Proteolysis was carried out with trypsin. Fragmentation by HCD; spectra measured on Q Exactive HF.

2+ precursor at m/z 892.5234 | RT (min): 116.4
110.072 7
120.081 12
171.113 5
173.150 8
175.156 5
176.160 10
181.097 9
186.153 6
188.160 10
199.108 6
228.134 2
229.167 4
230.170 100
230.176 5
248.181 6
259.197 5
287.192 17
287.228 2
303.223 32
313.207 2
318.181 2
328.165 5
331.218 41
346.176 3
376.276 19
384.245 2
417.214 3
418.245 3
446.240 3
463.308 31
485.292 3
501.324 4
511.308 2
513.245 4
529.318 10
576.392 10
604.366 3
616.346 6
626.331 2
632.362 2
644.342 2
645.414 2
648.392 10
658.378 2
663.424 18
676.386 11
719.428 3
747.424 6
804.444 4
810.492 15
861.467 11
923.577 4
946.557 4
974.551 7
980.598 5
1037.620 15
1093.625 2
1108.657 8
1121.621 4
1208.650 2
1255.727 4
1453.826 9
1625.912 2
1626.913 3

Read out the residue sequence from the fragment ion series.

Precursor: m/z 892.5234; charge: 2+; neutral mass: 1783.032 Da.

y ions in order from the C-terminus, measured from water plus a proton (19.018):
y1 376.276: +357.258 = K(+229.16)
y2 463.308: +87.032 = S
y3 576.392: +113.084 = L/I
y4 663.424: +87.032 = S
y5 810.492: +147.068 = F
y6 923.577: +113.085 = L/I
y7 980.598: +57.021 = G
y8 1037.620: +57.022 = G
y9 1108.657: +71.037 = A
y10 1255.727: +147.070 = F
y12 1453.826: +198.099 = a mass that would fit P + T
How far from the last y ion to MH+? 330.21 = T with the terminal +229.16

Beginning at a proton (1.007), read the b ions from the N-terminus:
b1 331.218: +330.211 = T with the terminal +229.16
b3 529.318: +198.100 = a mass that would fit P + T
b4 676.386: +147.068 = F
b5 747.424: +71.038 = A
b6 804.444: +57.020 = G
b7 861.467: +57.023 = G
b8 974.551: +113.084 = L/I
b9 1121.621: +147.070 = F
b10 1208.650: +87.029 = S
Interval from the last b ion to the full peptide (MH+ less H2O): 557.38 = a stretch that the mass alone does not identify

Partial sequence: [TMT6plex]-T{198.100}FAGGLFSLSK[TMT6plex]. Mass does not tell L from I, so L stands for either.

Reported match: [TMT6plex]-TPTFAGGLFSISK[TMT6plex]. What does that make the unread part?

PT accounts for the 198.100 gap (calc. 198.100).
Whole peptide: calculated 1783.029 Da, measured 1783.032.

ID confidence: very high, 99%
Annotated peaks:
120.081	immonium F
171.113	int GL
181.097	int PT-H2O
199.108	int PT
228.134	int GGL
230.170	intact tag
303.223	a1
318.181	int GLF
328.165	int PTF-H2O
331.218	b1
346.176	int PTF
376.276	y1
417.214	int PTFA
463.308	y2
501.324	a3
511.308	b3-H2O
529.318	b3
576.392	y3
645.414	y4-H2O
648.392	a4
658.378	b4-H2O
663.424	y4
676.386	b4
719.428	a5
747.424	b5
804.444	b6
810.492	y5
861.467	b7
923.577	y6
946.557	a8
974.551	b8
980.598	y7
1037.620	y8
1093.625	a9
1108.657	y9
1121.621	b9
1208.650	b10
1255.727	y10
1453.826	y12